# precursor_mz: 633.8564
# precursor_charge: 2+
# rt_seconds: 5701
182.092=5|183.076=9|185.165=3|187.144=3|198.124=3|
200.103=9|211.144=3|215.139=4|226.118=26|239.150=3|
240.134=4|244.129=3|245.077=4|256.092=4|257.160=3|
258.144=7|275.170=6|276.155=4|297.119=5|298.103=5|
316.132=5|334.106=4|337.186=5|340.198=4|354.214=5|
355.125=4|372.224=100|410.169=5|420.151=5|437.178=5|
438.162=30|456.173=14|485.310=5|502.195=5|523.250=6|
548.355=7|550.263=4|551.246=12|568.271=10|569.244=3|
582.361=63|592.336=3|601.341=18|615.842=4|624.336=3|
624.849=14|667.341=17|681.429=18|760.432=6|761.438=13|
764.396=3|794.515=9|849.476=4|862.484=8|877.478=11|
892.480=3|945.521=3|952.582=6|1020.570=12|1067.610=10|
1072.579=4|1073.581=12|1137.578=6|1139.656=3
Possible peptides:
- QADGTLVPLPQK [99%]
Mods: none; Calculated mass: 1265.6980 Da; Protein's organism: Chlorobaculum tepidum; Precursor neutral mass: 1265.698 Da
Peaks accounted for:
- y3, 372.224
- y5, 582.361
- internal PQ, 226.118
- y6, 681.429
- b7-H2O, 667.341
- b5-NH3, 456.173
- p-H2O++, 624.849
- b9-H2O, 877.478
- y10, 1067.610
- b6-H2O, 568.271
- y7, 794.515
- b2-NH3, 183.076
- b2, 200.103
- y2-NH3, 258.144
- y2, 275.170
- y9, 952.582
- b3-H2O, 297.119
- b3-NH3, 298.103
- y4, 485.310
- b2-H2O, 182.092
- y3-H2O, 354.214
- internal TL, 215.139
- b4-NH3, 355.125
- internal TL-CO, 187.144
- internal PQ-CO, 198.124
- b8-H2O, 764.396
- y2-H2O, 257.160
- internal PL, 211.144

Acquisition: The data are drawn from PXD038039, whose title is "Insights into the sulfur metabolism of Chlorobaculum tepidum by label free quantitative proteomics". Taxonomy: Chlorobaculum tepidum TLS. Sample details: material: whole cell lysate; time: 40 hours post incubation. Protease: trypsin. The data were collected using HCD fragmentation.